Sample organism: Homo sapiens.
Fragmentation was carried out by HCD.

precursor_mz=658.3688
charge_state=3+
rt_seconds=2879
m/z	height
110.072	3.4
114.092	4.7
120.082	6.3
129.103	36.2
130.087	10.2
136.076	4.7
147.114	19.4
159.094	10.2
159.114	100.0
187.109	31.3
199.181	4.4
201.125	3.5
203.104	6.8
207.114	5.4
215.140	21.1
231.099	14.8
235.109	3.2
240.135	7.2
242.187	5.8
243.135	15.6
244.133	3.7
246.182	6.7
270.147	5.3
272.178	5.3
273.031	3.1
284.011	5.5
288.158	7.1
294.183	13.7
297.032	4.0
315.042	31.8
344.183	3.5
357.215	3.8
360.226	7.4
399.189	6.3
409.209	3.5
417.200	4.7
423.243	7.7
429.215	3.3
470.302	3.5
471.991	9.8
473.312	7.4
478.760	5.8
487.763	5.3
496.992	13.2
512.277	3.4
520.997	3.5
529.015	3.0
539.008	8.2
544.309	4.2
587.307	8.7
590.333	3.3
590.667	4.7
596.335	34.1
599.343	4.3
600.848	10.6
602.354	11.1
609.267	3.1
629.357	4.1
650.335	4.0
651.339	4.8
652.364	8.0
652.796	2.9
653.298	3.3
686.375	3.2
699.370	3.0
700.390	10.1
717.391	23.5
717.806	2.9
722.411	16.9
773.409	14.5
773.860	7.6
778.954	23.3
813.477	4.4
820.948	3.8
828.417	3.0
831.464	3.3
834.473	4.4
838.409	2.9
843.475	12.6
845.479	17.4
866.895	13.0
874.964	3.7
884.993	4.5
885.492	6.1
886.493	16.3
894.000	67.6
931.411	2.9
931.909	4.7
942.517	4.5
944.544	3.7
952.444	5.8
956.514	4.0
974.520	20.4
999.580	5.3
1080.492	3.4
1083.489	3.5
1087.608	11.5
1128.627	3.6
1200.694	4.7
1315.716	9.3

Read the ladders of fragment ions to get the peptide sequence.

Precursor record: m/z 658.3688 | charge 3+ | neutral mass 1972.085 Da.

Stepping through the y ions from the C-terminus, beginning from water plus a proton (19.018):
y1 147.114: +128.096 = K
y2 246.182: +99.068 = V
y3 360.226: +114.044 = N
y4 473.312: +113.086 = L/I
y5 602.354: +129.042 = E
y7 845.479: +243.125 = possibly D + K, or R + S (order not shown)
y8 974.520: +129.041 = E
y9 1087.608: +113.088 = L/I
y10 1200.694: +113.086 = L/I
y11 1315.716: +115.022 = D
What remains between the final y ion and the whole peptide (MH+)? 657.38 = a stretch of undetermined residues

In the b series, reading runs from the N-terminus and begins at a proton (1.007):
b2 187.109: +186.102 = possibly S + V (order not shown)
b3 288.158: +101.049 = T
b4 417.200: +129.042 = E
b 773.409: +356.209 = a stretch of undetermined residues
b 886.493: +113.084 = L/I
b 999.580: +113.087 = L/I
b 1128.627: +129.047 = E

Given the precursor mass, the b ion at 417.200 and the y ion at 1315.716 break bonds that are 241.18 apart: possibly K + L/I (order not shown)

Putting the steps together: {186.102}TE{241.18}DLLE{243.125}ELNVK. This is not a full sequence. Each L may be isoleucine.

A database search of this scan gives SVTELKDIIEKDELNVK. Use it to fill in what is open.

186.102 Da is SV, whose residues add up to 186.100.
241.18 Da is LK, whose residues add up to 241.179.
243.125 Da is KD, whose residues add up to 243.122.
Calculated mass 1972.073 Da; observed 1972.085 Da.

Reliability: 99%
Matched peaks: {"159.114": "a2", "894.000": "y15^2+", "129.103": "y1-H2O", "596.335": "y15^3+", "187.109": "b2", "778.954": "y13^2+", "215.140": "internal EL-CO", "974.520": "y8", "147.114": "y1", "845.479": "y7", "722.411": "y12^2+", "886.493": "b8", "243.135": "internal EL", "231.099": "internal TE", "773.409": "b7", "843.475": "y14^2+", "1087.608": "y9", "602.354": "y5", "600.848": "y10^2+", "130.087": "y1-NH3", "1315.716": "y11", "652.364": "parent-H2O^3+", "423.243": "y7^2+", "473.312": "y4", "360.226": "y3", "288.158": "b3", "203.104": "internal TE-CO", "246.182": "y2", "399.189": "b4-H2O", "885.492": "y15-NH3^2+", "478.760": "y8-H2O^2+", "242.187": "internal LK", "999.580": "b9", "270.147": "b3-H2O", "487.763": "y8^2+", "417.200": "b4", "1200.694": "y10", "884.993": "y15-H2O^2+", "834.473": "y14-H2O^2+", "544.309": "y9^2+", "629.357": "y16^3+", "956.514": "y8-H2O", "357.215": "internal LKD", "244.133": "internal KD", "1128.627": "b10", "344.183": "internal TEL", "201.125": "internal VT", "470.302": "internal LKDI", "512.277": "b5-H2O", "686.375": "b12^2+", "699.370": "y6-H2O"}